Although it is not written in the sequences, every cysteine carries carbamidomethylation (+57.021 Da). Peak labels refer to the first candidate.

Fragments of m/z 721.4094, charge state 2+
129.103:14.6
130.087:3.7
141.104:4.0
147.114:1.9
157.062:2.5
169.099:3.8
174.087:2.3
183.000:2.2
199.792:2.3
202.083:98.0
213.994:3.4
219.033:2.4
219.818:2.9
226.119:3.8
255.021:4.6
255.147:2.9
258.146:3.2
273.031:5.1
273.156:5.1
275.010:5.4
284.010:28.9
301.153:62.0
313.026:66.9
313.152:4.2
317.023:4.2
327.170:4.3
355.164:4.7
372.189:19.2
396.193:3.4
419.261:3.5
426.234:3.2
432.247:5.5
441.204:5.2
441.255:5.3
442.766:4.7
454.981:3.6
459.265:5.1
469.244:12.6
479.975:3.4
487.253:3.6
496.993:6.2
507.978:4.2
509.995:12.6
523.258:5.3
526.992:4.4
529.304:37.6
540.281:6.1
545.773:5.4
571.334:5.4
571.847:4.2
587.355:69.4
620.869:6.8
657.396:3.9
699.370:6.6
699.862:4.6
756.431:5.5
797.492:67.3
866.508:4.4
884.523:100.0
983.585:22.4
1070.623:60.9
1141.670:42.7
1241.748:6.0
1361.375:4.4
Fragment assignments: y1 +K (147.114); y4 +GSK (419.261); y6 +PA (587.355); y8 +PI (797.492); y9 +S (884.523); y9^2 (442.766); y10 +V (983.585); y11 +S (1070.623); y12 +A (1141.670); y12^2 (571.334); y13^2 +V (620.869); b2 +SN (202.083); b3 +V (301.153); b4 +A (372.189); y1-H2O (129.103); y1-NH3 (130.087); y9-H2O (866.508); b4-NH3 (355.164); b6-H2O (540.281); a2 (174.087); a3 (273.156); int PA-CO (141.104); int PA (169.099); int PAG (226.119); int VAS (258.146); int PAGS (313.152)
Ranking:
1) SNVASVSPIPAGSKK	very strong
Mass error: +7.3 ppm
Intensity explained: 68%
Bond coverage: 9 of 14
Source protein: Cytoplasmic dynein 1 light intermediate chain 1 (DYNC1LI1, Q9Y6G9)
Position in protein: 415-429
Order not shown by the fragments: S1-N2, P8-I9, P10-A11, G12-K14

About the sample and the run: Species of origin: Homo sapiens. Ions fragmented via HCD.